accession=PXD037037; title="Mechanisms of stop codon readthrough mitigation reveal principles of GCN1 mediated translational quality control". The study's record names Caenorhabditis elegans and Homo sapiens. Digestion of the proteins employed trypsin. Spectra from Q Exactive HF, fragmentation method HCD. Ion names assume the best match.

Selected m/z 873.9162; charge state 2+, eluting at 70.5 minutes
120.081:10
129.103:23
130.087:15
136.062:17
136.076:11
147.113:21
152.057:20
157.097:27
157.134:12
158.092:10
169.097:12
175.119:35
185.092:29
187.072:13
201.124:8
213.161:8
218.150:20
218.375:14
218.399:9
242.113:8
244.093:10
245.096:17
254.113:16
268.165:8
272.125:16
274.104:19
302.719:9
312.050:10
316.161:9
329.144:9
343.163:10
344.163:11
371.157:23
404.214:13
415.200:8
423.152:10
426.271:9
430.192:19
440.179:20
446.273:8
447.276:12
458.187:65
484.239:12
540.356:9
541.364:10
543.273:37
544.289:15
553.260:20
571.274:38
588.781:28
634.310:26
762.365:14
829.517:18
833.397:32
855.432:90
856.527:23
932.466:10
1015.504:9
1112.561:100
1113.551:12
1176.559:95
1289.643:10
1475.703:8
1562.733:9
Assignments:
129.103,y1-H2O
130.087,y1-NH3
147.113,y1
157.097,a2
185.092,b2
187.072,int GE
201.124,y2-NH3
218.150,y2
242.113,int PSG
245.096,int PM[+15.9949]
254.113,b3-H2O
272.125,b3
274.104,int SGE
329.144,b4
344.163,int PM[+15.9949]V
371.157,int PSGE
404.214,y4
415.200,int PM[+15.9949]VA
430.192,a5
440.179,b5-H2O
458.187,b5
484.239,int PSGEL
543.273,a6
553.260,b6-H2O
571.274,b6
588.781,y11²⁺
634.310,y6
762.365,y7
833.397,y8
932.466,y9
1015.504,y10-CH4SO
1112.561,y11-CH4SO
1176.559,y11
1289.643,y12
1475.703,y14
1562.733,y15
Hits:
  SPSGELPM[+15.9949]VAQTEGEAK: 0.85
  SPSGELP[+15.9949]MVAQTEGEAK: 0.10
Positional isomers that this scan does not fully resolve.
Chemical formula: C72H119N19O29S
Theoretical neutral mass: 1745.8142 Da
Precursor mass error: +2.1 ppm
Explained intensity: 66%
Bonds covered: 12 of 16
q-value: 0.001
From protein: Metaxin-1 homolog (mtx-1, O45503)
Taxon: Caenorhabditis elegans
Precursor neutral mass: 1745.818 Da
Residues whose order the peaks leave open: S1-P2, P7-M8, T12-E13, G14-E15